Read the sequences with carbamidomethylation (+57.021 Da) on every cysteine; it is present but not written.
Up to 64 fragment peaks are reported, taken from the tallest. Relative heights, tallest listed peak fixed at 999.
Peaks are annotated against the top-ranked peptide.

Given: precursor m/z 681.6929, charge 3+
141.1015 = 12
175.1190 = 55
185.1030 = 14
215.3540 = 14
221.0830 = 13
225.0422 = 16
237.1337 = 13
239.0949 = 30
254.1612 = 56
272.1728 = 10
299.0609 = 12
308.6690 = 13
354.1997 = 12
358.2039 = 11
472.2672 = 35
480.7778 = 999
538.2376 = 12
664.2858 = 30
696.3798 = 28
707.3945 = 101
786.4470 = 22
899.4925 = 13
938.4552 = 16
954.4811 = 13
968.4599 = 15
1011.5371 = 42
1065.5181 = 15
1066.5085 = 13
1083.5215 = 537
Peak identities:
  175.1190 y_1 +R
  707.3945 y_7
  354.1997 y_7(2+)
  480.7778 y_9(2+) +PR
  1083.5215 b_10
  472.2672 y_9-NH3(2+)
  1065.5181 b_10-H2O
  237.1337 int. HV
  254.1612 int. PR
Peptide call: EGLTGAPWRDPRPGAHVAR
Confidence in the match: 0.60
Close rivals: none close

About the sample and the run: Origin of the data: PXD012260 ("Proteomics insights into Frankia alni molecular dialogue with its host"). Material from Frankia alni ACN14a was analysed. Experimental condition: strain: ACN14a. Digested with trypsin. The peptides were measured on Q Exactive.